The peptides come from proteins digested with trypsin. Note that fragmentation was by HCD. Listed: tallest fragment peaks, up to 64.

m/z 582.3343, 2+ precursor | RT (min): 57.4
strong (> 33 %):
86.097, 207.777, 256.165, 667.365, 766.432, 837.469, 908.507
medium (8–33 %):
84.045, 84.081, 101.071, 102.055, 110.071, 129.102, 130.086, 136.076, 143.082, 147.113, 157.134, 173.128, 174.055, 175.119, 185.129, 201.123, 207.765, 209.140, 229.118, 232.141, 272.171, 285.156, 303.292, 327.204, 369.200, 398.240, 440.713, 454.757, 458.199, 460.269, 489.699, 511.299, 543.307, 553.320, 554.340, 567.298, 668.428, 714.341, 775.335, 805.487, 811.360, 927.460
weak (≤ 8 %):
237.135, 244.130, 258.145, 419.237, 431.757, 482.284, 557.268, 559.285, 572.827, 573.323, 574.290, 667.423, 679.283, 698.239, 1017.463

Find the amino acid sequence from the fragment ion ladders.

In neutral form, the 2+ precursor at m/z 582.3343 has a mass of 1162.654 Da.

For the y series, read from the C-terminus and start from water plus a proton (19.018):
y1 175.119: +156.101 = R
y2 232.141: +57.022 = G
y3 369.200: +137.059 = H
y4 482.284: +113.084 = L/I
y5 553.320: +71.036 = A
y6 667.365: +114.045 = N
y7 766.432: +99.067 = V
y8 837.469: +71.037 = A
y9 908.507: +71.038 = A
Delta mass, final y ion to intact peptide (MH+): 255.15 = possibly R + V

The b ladder begins at 1.007 (a proton) and is read from the N-terminus:
b2 143.082: +142.075 = a gap consistent with A + A
b3 256.165: +113.083 = L/I
b4 327.204: +71.039 = A
b5 398.240: +71.036 = A

Together the steps give <142.075>LAAVNALHGR, with each open stretch written as its mass. I and L are not distinguished.

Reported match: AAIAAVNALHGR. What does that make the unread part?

AA weighs 142.074, for the gap of 142.075.
Calculated mass 1162.657 Da; observed 1162.654 Da.

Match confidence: 99%
Peak annotations: imm(L/I) at 86.097; y9 at 908.507; y8 at 837.469; y7 at 766.432; y6 at 667.365; b3 at 256.165; imm(H) at 110.071; b4 at 327.204; y9²⁺ at 454.757; y10²⁺ at 511.299; b5 at 398.240; AVN internal at 285.156; b2 at 143.082; y3 at 369.200; y5 at 553.320; AI internal at 185.129; y2 at 232.141; y1 at 175.119; AI-CO internal at 157.134; y8²⁺ at 419.237; y4 at 482.284